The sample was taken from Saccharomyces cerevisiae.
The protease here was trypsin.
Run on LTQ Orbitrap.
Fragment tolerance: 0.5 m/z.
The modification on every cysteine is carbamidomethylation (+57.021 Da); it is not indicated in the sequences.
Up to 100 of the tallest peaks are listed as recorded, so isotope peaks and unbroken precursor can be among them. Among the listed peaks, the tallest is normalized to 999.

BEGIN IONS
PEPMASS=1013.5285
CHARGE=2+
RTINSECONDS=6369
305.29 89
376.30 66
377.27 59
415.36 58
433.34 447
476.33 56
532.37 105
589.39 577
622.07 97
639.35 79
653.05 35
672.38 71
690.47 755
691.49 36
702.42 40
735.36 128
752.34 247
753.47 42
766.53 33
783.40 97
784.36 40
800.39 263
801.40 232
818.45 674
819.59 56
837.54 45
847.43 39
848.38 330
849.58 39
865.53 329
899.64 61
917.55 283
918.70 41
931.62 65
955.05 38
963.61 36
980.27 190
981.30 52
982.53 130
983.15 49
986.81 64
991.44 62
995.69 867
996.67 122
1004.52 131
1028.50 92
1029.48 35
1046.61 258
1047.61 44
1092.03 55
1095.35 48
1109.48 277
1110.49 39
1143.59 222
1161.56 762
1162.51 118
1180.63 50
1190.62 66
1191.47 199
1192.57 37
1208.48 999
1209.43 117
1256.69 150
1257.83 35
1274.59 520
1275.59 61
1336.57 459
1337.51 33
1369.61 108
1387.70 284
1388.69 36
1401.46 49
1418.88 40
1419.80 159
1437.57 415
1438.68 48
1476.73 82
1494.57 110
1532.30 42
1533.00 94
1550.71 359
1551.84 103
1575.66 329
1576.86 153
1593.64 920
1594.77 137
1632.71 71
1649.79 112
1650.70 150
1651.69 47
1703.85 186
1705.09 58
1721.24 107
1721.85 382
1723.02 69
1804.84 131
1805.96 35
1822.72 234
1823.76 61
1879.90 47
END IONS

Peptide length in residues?
19 residues in total.

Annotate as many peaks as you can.
b10 (1208.48) | b14 (1593.64) | y12 (1161.56) | y8 (690.47) | y9 (818.45) | y7 (589.39) | y13 (1274.59) | b11 (1336.57) | y5 (433.34) | b12 (1437.57) | b16 (1721.85) | y15 (1550.71) | b7-NH3 (848.38) | b14-H2O (1575.66) | b7 (865.53) | y14 (1387.70) | y10 (917.55) | b9 (1109.48) | y9-H2O (800.39) | y11 (1046.61) | b6 (752.34) | b17 (1822.72) | y12-H2O (1143.59) | b10-NH3 (1191.47) | b8 (980.27) | b16-H2O (1703.85) | b12-H2O (1419.80) | b15 (1650.70) | y13-H2O (1256.69) | b14 M+1 (1594.77) | prec-H2O^2 (1004.52) | b17-H2O (1804.84) | b6-NH3 (735.36) | y12 M+1 (1162.51) | b10 M+1 (1209.43) | y16 (1649.79) | b13 (1494.57) | y14-H2O (1369.61) | y6 (532.37) | y15 M+1 (1551.84) | b5-NH3 (622.07) | y11-H2O (1028.50) | y3 (305.29) | b13-H2O (1476.73) | b5 (639.35) | y8-H2O (672.38) | b16 M+1 (1723.02) | y4 (376.30) | b10-H2O (1190.62) | y13 M+1 (1275.59) | b17 M+1 (1823.76) | y9 M+1 (819.59) | b4 (476.33) | b8 M+1 (981.30) | a10 (1180.63) | b12 M+1 (1438.68) | b15 M+1 (1651.69) | b18 (1879.90) | a7 (837.54) | y11 M+1 (1047.61) | b6 M+1 (753.47) | y10 M+1 (918.70) | b9 M+1 (1110.49) | b7-H2O (847.43) | b10-NH3 M+1 (1192.57) | y14 M+1 (1388.69) | y8 M+1 (691.49) | b8-NH3 (963.61) | y13-H2O M+1 (1257.83) | b11 M+1 (1337.51)

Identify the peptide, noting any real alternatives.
{"YNVVYIIDEVQTGVGATGK": "99%"}